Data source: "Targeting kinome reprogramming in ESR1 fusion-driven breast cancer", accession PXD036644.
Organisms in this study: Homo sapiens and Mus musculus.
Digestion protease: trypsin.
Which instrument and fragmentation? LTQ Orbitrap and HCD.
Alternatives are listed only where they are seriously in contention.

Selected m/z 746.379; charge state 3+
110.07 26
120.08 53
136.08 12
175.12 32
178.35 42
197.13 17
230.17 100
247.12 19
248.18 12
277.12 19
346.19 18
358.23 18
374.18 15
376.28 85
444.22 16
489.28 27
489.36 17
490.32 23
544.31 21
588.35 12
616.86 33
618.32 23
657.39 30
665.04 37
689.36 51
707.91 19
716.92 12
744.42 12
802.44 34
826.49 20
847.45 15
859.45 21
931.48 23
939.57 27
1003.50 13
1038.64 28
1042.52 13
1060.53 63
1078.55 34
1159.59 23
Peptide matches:
#1 [TMT6plex]-QWLSDGSGVFEIAEASGVR (almost certain)
Explained intensity: 55%
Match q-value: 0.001
Termini: one end was not made by the enzyme
Ion assignments:
- 175.12: y1
- 489.28: y5
- 618.32: y6
- 689.36: y7
- 802.44: y8
- 931.48: y9
- 1078.55: y10
- 358.23: b1
- 544.31: b2
- 657.39: b3
- 744.42: b4
- 859.45: b5
- 1003.50: b7
- 1060.53: b8
- 1159.59: b9
- 1042.52: b8-H2O
- 277.12: internal-FE
- 120.08: immonium F
- 230.17: tag ion